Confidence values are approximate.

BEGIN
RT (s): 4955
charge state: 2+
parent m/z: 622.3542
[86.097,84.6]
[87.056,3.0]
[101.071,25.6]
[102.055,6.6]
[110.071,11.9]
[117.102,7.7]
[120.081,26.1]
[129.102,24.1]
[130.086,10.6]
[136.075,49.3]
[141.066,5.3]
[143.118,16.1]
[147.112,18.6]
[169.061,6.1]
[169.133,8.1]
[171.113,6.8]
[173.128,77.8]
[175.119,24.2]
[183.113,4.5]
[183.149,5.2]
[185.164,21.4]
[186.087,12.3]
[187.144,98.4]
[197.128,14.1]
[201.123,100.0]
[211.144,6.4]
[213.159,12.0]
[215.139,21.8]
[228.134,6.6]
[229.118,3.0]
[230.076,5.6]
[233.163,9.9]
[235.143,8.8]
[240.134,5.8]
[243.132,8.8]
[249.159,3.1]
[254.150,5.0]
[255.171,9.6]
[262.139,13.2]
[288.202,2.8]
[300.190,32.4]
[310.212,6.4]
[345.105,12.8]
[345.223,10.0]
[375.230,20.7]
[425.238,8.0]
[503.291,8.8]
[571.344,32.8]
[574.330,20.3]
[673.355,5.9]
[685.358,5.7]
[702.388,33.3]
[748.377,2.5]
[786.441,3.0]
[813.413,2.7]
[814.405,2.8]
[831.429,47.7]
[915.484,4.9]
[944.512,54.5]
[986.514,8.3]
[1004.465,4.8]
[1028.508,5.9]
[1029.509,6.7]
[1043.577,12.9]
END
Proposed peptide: SLVLEQAQSLR, 99%
Modified residues: none; Chemical formula: C53H94N16O18; Calculated monoisotopic mass: 1242.6932 Da; Share of listed intensity explained: 55%; Measured neutral mass: 1242.694 Da
Peaks accounted for:
86.097	L/I immonium
101.071	Q immonium
102.055	E immonium
173.128	a2
175.119	y1
183.113	b2-H2O
185.164	internal-LV-CO
201.123	b2
213.159	internal-LV
215.139	internal-LE-CO
243.132	internal-LE
288.202	y2
300.190	b3
375.230	y3
503.291	y4
574.330	y5
685.358	y6-NH3
702.388	y6
813.413	y7-H2O
814.405	y7-NH3
831.429	y7
944.512	y8
1043.577	y9

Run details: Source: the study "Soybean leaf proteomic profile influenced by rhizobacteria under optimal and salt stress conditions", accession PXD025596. The sample is from Glycine max. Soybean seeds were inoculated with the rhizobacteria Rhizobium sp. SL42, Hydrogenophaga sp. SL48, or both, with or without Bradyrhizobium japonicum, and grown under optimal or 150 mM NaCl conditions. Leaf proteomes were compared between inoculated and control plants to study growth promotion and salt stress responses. Recorded for this sample: material: leaf; setting: growth chamber, vermiculite; time: 28 days after planting. The peptides come from proteins digested with trypsin. The instrument was Q Exactive HF.